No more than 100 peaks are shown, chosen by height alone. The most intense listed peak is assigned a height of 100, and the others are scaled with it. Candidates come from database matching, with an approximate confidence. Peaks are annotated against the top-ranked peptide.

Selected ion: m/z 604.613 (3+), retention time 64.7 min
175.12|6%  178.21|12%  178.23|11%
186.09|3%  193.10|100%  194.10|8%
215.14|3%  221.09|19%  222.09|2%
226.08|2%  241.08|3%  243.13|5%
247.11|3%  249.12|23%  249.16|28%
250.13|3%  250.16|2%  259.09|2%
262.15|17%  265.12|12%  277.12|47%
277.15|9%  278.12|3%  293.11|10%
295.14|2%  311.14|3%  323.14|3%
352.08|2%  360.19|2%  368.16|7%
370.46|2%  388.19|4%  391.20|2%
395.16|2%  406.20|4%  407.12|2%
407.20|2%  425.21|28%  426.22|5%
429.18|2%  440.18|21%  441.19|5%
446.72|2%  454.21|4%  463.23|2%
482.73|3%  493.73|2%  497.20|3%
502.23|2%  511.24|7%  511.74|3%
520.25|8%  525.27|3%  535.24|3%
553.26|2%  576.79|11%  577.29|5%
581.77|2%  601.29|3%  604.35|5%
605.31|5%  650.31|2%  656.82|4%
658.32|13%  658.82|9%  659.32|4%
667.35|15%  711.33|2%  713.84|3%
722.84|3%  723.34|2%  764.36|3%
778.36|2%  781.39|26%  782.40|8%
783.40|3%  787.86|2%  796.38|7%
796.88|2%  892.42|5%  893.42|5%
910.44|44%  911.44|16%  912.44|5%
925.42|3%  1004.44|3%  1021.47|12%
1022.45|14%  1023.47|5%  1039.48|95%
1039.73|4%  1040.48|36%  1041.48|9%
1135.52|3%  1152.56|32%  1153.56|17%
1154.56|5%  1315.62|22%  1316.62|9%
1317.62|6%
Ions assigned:
y1 175.12
a2 193.10
a2 13C 194.10
int(IE-CO) 215.14
b2 221.09
b2 13C 222.09
int(EE-H2O) 241.08
int(IE) 243.13
int(FE-CO) 249.12
int(YI-CO) 249.16
int(FE-CO) 13C 250.13
int(YI-CO) 13C 250.16
int(EE) 259.09
y2 262.15
int(EY-CO) 265.12
int(FE) 277.12
int(YI) 277.15
int(FE) 13C 278.12
int(EY) 293.11
int(YF) 311.14
b3 368.16
int(EYI-H2O) 388.19
y5^2 391.20
int(EYI) 406.20
int(EYI) 13C 407.20
y3 425.21
y3 13C 426.22
int(YFE) 440.18
int(YFE) 13C 441.19
y6-H2O^2 446.72
b4 497.20
y7-H2O^2 511.24
y7-H2O^2 13C 511.74
y7^2 520.25
int(EYIE) 535.24
y8^2 576.79
y8^2 13C 577.29
y9^2 658.32
y9^2 13C 658.82
y9^2 13C2 659.32
y4 667.35
y10-H2O^2 713.84
y10^2 722.84
y10^2 13C 723.34
y5-NH3 764.36
y5 781.39
y5 13C 782.40
y5 13C2 783.40
y11-NH3^2 787.86
y11^2 796.38
y11^2 13C 796.88
y6-NH3 893.42
y6 910.44
y6 13C 911.44
y6 13C2 912.44
y7-H2O 1021.47
y7-NH3 1022.45
y7-NH3 13C 1023.47
y7 1039.48
y7 13C 1040.48
y7 13C2 1041.48
y8 1152.56
y8 13C 1153.56
y8 13C2 1154.56
y9 1315.62
y9 13C 1316.62
y9 13C2 1317.62
Plausible peptides:
- GYFEYIEENK(gg)YSR (confidence 99%)
Modifications: a diglycine remnant of ubiquitin on K10; Calculated monoisotopic mass: 1810.8162 Da; Matched intensity: 89%; Bond coverage: 11 of 12; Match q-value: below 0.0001; Measured neutral mass: 1810.817 Da; Stretches of unproven order: G1-Y2

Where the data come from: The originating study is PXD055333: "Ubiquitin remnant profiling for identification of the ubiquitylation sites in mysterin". Sample source (organism): Homo sapiens. Sample details: strain: HEK293T; material: cells; genotype: mysterin RING finger mutant (H4014N) overexpression; extract: K-ε-GG ubiquitin remnant peptide enrichment. Digestion of the proteins employed trypsin. Spectra were recorded on Orbitrap Fusion Lumos using HCD fragmentation.